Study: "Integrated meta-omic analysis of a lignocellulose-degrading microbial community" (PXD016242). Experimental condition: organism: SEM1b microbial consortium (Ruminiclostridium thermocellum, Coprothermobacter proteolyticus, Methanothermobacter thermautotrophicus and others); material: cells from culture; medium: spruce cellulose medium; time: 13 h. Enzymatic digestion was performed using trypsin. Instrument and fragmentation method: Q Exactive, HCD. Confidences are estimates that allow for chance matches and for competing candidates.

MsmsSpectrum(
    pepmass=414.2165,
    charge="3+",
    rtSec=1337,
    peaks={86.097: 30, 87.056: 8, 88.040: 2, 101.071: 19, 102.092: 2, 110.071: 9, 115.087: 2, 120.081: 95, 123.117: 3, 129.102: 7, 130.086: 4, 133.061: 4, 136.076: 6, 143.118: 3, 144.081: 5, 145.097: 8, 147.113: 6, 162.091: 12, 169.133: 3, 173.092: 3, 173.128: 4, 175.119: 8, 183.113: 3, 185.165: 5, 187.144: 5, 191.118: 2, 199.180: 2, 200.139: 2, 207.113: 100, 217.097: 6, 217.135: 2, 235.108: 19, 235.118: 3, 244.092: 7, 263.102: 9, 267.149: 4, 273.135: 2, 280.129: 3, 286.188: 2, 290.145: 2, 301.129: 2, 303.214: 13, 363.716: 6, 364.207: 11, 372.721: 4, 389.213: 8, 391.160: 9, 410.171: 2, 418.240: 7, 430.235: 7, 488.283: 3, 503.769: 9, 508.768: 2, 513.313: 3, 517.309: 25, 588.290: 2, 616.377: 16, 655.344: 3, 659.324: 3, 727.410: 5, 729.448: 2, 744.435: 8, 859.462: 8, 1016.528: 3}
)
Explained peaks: 88.040 (imm(D)), 101.071 (imm(Q)), 120.081 (imm(F)), 129.102 (y1-18), 130.086 (y1-17), 147.113 (y1), 207.113 (a2), 217.097 (b2-18), 235.108 (b2), 244.092 (int. DQ), 263.102 (int. FD), 286.188 (y2-17), 303.214 (y2), 363.716 (y6-18^2), 364.207 (y6-17^2), 372.721 (y6^2), 391.160 (int. FDQ), 410.171 (int. FFD), 418.240 (y3), 430.235 (y7^2), 503.769 (y8^2), 517.309 (y4), 616.377 (y5), 727.410 (y6-17), 744.435 (y6), 859.462 (y7)
Peptide call: SFFDQVVDRK (almost certain)
PTMs: none
Elemental formula: C56H85N15O17
Error: +2.3 ppm
Intensity explained: 70%
Backbone bonds with an ion: 8 of 9
From protein: cysteine-S-conjugate beta-lyase (COPRO5265_1490, B5Y668)
Residues: 4-13
Species: Coprothermobacter proteolyticus
Measured neutral mass: 1239.628 Da
Order not shown by the fragments: S1-F2